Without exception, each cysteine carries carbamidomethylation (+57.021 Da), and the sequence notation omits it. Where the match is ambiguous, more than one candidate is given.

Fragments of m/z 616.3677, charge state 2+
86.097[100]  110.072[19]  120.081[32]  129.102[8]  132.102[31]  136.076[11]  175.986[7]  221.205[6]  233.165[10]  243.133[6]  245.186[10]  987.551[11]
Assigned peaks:
132.102 → y1
245.186 → y2
987.551 → b9
243.133 → internal-IE
86.097 → imm(L/I)
136.076 → imm(Y)
Top hit: GKLPVSYIELL
Est. probability: 60%

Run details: The sample is from Caenorhabditis elegans. Conditions of this sample: material: whole animals, neuronal proteins labelled by TurboID; genotype: pkc-1(nj3) loss of function; pan-neuronal TurboID; time: young adult; extract: streptavidin-enriched proteins, total peptides. For digestion, trypsin was used. Tandem mass spectra were obtained on Q Exactive HF by means of HCD fragmentation.